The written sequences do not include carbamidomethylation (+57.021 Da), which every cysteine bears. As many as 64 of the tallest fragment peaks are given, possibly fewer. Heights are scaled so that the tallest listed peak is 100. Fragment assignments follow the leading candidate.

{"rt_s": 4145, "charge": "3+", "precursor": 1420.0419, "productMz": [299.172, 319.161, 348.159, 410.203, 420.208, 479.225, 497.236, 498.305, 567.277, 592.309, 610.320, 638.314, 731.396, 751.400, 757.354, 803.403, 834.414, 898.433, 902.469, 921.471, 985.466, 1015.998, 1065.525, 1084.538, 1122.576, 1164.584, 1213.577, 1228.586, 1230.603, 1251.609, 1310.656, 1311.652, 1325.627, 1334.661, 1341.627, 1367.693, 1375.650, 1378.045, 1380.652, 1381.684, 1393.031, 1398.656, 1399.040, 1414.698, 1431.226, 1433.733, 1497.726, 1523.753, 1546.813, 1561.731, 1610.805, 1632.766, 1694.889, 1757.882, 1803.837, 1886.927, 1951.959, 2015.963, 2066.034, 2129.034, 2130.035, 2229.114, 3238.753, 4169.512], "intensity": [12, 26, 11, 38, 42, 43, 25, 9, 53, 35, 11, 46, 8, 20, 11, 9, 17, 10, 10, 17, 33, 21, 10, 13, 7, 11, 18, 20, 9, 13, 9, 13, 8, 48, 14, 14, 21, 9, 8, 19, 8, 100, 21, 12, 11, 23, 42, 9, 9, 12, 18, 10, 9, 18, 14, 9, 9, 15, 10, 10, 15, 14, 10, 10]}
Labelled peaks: 299.172 [internal AVQ], 319.161 [y3], 348.159 [internal SIM[+15.9949]], 410.203 [b4], 420.208 [y4], 479.225 [b5-H2O], 497.236 [b5], 567.277 [y5], 592.309 [b6-H2O], 610.320 [b6], 638.314 [y6], 751.400 [y7], 757.354 [b7], 898.433 [y8], 921.471 [y9-CH4SO], 985.466 [y9], 1015.998 [b19++], 1065.525 [b20++], 1084.538 [y10], 1164.584 [b11-CH4SO], 1213.577 [y11], 1228.586 [b11], 1311.652 [b12-CH4SO], 1334.661 [y13-CH4SO], 1341.627 [y12], 1375.650 [b12], 1380.652 [y13-H2O], 1398.656 [y13], 1433.733 [y14-CH4SO], 1497.726 [y14], 1546.813 [y15-CH4SO], 1561.731 [b14], 1610.805 [y15], 1632.766 [b15], 1757.882 [y16], 1803.837 [b17], 1886.927 [y17], 1951.959 [y18-CH4SO], 2015.963 [y18], 2129.034 [y19], 2130.035 [b20]
Top hit: [-17.0265]-QAVQSIM[+15.9949]EDKVFGEAGNKVVIEEFLVGQEVSM[+15.9949]LAFTDGK
Certainty: 99%
PTMs: cyclisation to pyroglutamate on the N-terminus, oxidation on M7 and oxidation on M32
Formula: C188H297N45O63S2
Calculated monoisotopic mass: 4257.0861 Da
Mass error: +4.2 ppm
Share of listed intensity explained: 78%
Measured neutral mass: 4257.104 Da

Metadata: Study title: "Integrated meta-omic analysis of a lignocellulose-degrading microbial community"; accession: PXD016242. Sample details: organism: SEM1b microbial consortium (Ruminiclostridium thermocellum, Coprothermobacter proteolyticus, Methanothermobacter thermautotrophicus and others); material: cells from culture; medium: spruce cellulose medium; time: 23 h. Protease: trypsin. Instrument: Q Exactive, HCD.